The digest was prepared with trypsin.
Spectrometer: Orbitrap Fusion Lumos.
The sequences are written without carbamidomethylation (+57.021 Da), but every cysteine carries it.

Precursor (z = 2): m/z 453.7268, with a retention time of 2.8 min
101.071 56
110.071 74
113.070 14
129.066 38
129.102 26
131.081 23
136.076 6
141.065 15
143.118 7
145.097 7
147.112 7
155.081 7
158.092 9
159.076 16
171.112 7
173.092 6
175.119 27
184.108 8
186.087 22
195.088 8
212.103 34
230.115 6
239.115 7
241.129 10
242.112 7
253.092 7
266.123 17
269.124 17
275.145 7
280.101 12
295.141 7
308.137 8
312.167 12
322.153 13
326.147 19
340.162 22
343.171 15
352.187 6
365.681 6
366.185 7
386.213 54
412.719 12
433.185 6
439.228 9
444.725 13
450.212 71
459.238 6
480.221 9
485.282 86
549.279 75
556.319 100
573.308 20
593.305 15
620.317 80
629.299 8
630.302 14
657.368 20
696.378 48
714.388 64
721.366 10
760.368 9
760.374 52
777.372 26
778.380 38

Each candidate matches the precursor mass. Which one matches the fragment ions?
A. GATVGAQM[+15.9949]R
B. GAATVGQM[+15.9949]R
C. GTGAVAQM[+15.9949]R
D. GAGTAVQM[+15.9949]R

Best fit: D

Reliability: 99%
Assignments: a2 (101.071) | b2 (129.066) | a3 (158.092) | y1 (175.119) | b3 (186.087) | internal AGT-H2O (212.103) | internal AGT (230.115) | b4-H2O (269.124) | y4²⁺ (275.145) | y2 (322.153) | b5-H2O (340.162) | y3-CH4SO (386.213) | y3-NH3 (433.185) | b6-H2O (439.228) | precursor-H2O²⁺ (444.725) | y3 (450.212) | y4-CH4SO (485.282) | y4 (549.279) | y5-CH4SO (556.319) | y5 (620.317) | y6-CH4SO (657.368) | y7-CH4SO (714.388) | y6 (721.366) | y7-H2O (760.374) | y7 (778.380)